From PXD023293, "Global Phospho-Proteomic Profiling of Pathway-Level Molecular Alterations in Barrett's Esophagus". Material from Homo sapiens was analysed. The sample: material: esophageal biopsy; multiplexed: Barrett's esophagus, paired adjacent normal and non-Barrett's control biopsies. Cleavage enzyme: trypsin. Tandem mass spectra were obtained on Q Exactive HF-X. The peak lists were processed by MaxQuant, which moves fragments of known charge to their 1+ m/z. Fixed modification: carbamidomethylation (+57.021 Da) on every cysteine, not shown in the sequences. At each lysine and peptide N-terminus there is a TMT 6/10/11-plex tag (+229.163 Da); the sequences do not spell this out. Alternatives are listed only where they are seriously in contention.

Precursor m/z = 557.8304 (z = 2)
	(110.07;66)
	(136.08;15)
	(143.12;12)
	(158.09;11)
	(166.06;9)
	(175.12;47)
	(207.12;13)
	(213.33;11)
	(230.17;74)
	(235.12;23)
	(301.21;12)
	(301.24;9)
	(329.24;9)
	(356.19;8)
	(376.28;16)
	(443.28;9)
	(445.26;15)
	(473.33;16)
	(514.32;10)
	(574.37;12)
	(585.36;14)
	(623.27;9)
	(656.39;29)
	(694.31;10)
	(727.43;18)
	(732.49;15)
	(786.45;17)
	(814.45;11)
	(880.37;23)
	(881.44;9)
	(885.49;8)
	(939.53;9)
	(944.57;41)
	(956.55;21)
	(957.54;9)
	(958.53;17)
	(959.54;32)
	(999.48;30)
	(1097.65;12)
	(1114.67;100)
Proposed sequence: AAAAAAAAAAR (very strong)
PTMs: only the fixed ones
Chemical formula: C44[13C]4H84N15[15N]O14
Calculated mass: 1113.6457 Da
Precursor mass error: +0.4 ppm
Share of listed intensity explained: 28%
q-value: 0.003
Precursor neutral mass: 1113.646 Da
Peak annotations:
	(110.07;66) ?
	(136.08;15) ?
	(143.12;12) ?
	(158.09;11) y(1)-NH3
	(166.06;9) ?
	(175.12;47) y(1)
	(207.12;13) ?
	(213.33;11) ?
	(230.17;74) whole tag
	(235.12;23) ?
	(301.21;12) b(1)
	(301.24;9) ?
	(329.24;9) ?
	(356.19;8) ?
	(376.28;16) ?
	(443.28;9) b(3)
	(445.26;15) ?
	(473.33;16) ?
	(514.32;10) b(4)
	(574.37;12) ?
	(585.36;14) b(5)
	(623.27;9) ?
	(656.39;29) b(6)
	(694.31;10) ?
	(727.43;18) b(7)
	(732.49;15) ?
	(786.45;17) ?
	(814.45;11) y(10)
	(880.37;23) ?
	(881.44;9) ?
	(885.49;8) ?
	(939.53;9) ?
	(944.57;41) ?
	(956.55;21) ?
	(957.54;9) ?
	(958.53;17) ?
	(959.54;32) ?
	(999.48;30) ?
	(1097.65;12) ?
	(1114.67;100) ?